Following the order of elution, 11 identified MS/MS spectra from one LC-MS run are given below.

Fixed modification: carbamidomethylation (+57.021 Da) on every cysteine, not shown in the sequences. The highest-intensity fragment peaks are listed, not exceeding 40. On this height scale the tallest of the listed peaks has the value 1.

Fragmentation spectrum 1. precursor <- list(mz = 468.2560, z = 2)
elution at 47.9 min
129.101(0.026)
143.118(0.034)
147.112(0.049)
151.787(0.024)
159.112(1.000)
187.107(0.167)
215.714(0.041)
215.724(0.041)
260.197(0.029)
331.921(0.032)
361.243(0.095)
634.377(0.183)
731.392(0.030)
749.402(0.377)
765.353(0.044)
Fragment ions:
  129.101 y1-H2O+
  147.112 y1+
  159.112 a2+
  187.107 b2+
  260.197 y2+
  361.243 y3+
  634.377 y6+
  731.392 y7-H2O+
  749.402 y7+
Interpretation: SVDSSVTLK
Reliability: 0.99
Formula: C39H70N10O16
Protein's organism: Stylophora pistillata
Order taken from the database: S1-V2, S4-V6

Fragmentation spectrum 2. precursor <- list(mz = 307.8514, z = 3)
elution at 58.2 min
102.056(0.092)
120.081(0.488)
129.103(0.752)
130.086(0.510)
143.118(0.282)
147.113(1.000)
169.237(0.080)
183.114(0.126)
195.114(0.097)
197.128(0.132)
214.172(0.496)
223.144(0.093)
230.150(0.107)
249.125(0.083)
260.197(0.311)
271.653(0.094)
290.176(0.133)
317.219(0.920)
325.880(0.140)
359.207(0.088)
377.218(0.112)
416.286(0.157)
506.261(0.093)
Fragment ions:
  102.056 immonium E
  120.081 immonium F
  129.103 y1-H2O+
  130.086 y1-NH3+
  147.113 y1+
  230.150 b2+
  249.125 internal TF
  260.197 y2+
  317.219 y3+
  359.207 b3-H2O+
  377.218 b3+
  416.286 y4+
  506.261 b4+
Interpretation: KTFEVGLK
Reliability: 0.99
Formula: C43H72N10O12
Protein's organism: Stylophora pistillata
Order taken from the database: K1-T2

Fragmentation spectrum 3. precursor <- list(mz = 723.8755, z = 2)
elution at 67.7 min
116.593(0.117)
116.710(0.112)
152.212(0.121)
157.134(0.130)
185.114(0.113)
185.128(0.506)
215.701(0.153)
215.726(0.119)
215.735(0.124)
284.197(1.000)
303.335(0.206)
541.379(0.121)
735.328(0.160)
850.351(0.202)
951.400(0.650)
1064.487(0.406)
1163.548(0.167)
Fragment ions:
  157.134 a2+
  185.128 b2+
  284.197 b3+
  735.328 y7+
  850.351 y8+
  951.400 y9+
  1064.487 y10+
  1163.548 y11+
Interpretation: ALVVITDNNSGTDK
Reliability: 0.90
Formula: C60H103N17O24
Protein's organism: Stylophora pistillata
Order taken from the database: A1-L2, N8-K14

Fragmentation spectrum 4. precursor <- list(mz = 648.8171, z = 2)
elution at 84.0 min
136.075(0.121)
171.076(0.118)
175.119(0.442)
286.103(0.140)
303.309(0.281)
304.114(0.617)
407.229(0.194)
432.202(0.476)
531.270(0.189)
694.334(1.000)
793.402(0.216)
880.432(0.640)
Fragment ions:
  136.075 immonium Y
  171.076 b2-H2O+
  175.119 y1+
  286.103 b3-H2O+
  304.114 b3+
  432.202 y3+
  531.270 y4+
  694.334 y5+
  793.402 y6+
  880.432 y7+
Interpretation: TSDLSVYVPCR
Reliability: 0.99
Formula: C55H89N15O19S
Protein's organism: Stylophora pistillata
Order taken from the database: T1-D3, P9-C10

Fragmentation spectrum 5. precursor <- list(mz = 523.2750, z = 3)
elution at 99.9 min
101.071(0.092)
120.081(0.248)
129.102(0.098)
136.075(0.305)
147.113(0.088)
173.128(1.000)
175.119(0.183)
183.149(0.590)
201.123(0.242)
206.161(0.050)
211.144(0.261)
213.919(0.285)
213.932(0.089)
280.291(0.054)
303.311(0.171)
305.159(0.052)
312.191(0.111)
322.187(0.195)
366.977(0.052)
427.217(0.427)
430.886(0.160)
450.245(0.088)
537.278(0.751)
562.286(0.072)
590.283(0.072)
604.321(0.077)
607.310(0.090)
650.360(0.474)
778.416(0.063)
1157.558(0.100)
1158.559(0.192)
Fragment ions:
  101.071 immonium Q
  120.081 immonium F
  136.075 immonium Y
  173.128 a2+
  175.119 y1+
  183.149 internal PI-CO
  201.123 b2+
  211.144 internal PI
  305.159 y2-NH3+
  312.191 internal PIT
  322.187 y2+
  427.217 internal PITD
  450.245 y3+
  537.278 y4+
  590.283 internal PITDY
  650.360 y5+
  778.416 y6+
  1157.558 y9+
Interpretation: TVPITDYQLSQFR
Reliability: 0.99
Formula: C71H110N18O22
Protein's organism: Stylophora pistillata
Order taken from the database: T1-V2, P3-I4, T5-Y7

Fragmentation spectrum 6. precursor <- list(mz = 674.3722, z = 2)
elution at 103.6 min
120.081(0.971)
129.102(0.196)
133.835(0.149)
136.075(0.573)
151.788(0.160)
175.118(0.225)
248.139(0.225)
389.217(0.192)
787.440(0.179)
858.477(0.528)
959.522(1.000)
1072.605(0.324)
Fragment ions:
  120.081 immonium F
  175.118 y1+
  248.139 a2+
  389.217 b3+
  787.440 y7+
  858.477 y8+
  959.522 y9+
  1072.605 y10+
Interpretation: QFITALANSLNR
Reliability: 0.90
Formula: C59H98N18O18
Protein's organism: Stylophora pistillata
Order taken from the database: Q1-F2, L6-N11

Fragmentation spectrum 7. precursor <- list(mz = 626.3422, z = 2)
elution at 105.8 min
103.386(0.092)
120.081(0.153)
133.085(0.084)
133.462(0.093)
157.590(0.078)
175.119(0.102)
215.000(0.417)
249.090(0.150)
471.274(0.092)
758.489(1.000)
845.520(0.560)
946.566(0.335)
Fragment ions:
  120.081 immonium F
  175.119 y1+
  249.090 internal TM[Oxidation]
  758.489 y6+
  845.520 y7+
  946.566 y8+
Interpretation: GTM[Oxidation]TSPLFLIR
Reliability: 0.90
Formula: C56H94N14O16S
Protein's organism: Stylophora pistillata
Order taken from the database: G1-M3, P6-I10

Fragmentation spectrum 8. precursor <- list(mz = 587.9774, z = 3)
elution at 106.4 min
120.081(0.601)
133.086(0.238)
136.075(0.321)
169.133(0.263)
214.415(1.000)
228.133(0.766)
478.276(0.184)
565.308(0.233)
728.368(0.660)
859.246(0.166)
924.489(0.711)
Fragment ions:
  120.081 immonium F
  136.075 immonium Y
  228.133 b2+
  478.276 y4+
  565.308 y5+
  728.368 y6+
  924.489 y8+
Interpretation: INIPDSPTPVYSFVGR
Reliability: 0.90
Formula: C81H124N20O24
Protein's organism: Stylophora pistillata
Order taken from the database: I1-N2, I3-T8, P9-V10, F13-R16

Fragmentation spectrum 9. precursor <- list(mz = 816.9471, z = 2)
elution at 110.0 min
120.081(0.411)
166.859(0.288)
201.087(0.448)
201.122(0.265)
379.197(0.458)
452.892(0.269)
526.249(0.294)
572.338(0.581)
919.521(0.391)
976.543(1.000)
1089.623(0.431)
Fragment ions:
  120.081 immonium F
  201.087 b2+
  526.249 b5-H2O+
  572.338 y6+
  919.521 y9+
  976.543 y10+
  1089.623 y11+
Interpretation: EALTELGSFIGPVATK
Reliability: 0.90
Formula: C74H121N17O24
Protein's organism: Stylophora pistillata
Order taken from the database: E1-A2, L3-E5, S8-I10, G11-K16

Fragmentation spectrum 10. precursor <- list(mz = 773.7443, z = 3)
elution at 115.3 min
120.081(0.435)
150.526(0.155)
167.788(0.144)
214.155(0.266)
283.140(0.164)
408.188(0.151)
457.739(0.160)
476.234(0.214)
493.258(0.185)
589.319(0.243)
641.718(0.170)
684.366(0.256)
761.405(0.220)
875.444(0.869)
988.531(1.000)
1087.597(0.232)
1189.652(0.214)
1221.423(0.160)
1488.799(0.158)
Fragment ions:
  120.081 immonium F
  214.155 a2+
  476.234 y4+
  589.319 y5+
  684.366 b6+
  761.405 y7+
  875.444 y8+
  988.531 y9+
  1087.597 y10+
  1488.799 y15+
Interpretation: QINSLQFTAGATVINTAIEEAK
Reliability: 0.90
Formula: C101H167N27O35
Protein's organism: Stylophora pistillata
Order taken from the database: Q1-Q6, T8-T12, T16-A17, E19-K22

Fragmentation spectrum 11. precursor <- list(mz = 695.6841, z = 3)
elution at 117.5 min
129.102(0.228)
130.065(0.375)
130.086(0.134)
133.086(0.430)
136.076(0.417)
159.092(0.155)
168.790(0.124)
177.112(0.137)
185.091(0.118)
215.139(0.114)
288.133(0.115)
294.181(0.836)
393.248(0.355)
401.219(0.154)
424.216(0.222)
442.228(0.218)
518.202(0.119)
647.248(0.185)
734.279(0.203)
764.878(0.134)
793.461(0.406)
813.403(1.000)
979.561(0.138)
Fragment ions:
  129.102 y1-H2O+
  130.086 y1-NH3+
  136.076 immonium Y
  159.092 immonium W
  215.139 internal LT
  288.133 internal TW
  294.181 y2+
  393.248 y3+
  401.219 internal TWI
  442.228 b5-H2O+
  518.202 internal PPCY
  647.248 internal PPCYE
  734.279 internal PPCYES
  764.878 y12++
  793.461 y6+
  813.403 y13++
  979.561 y8+
Interpretation: GSLTTPPCYESVTWIVFK
Reliability: 0.90
Formula: C97H145N21O28S
Order taken from the database: G1-T5, P7-E10, S11-V12, T13-I15, F17-K18

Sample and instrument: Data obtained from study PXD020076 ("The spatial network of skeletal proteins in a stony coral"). The sample analysed here came from Stylophora pistillata. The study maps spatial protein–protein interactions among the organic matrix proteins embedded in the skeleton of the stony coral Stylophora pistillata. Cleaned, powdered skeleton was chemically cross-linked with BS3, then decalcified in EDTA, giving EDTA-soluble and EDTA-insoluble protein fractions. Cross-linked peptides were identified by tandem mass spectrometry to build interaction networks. Sample conditions: material: skeleton (cleaned skeletal powder); treatment: BS3 cross-linking; extract: EDTA-soluble skeletal organic matrix. The proteins underwent trypsin digestion. The mass spectrometer was Q Exactive HF.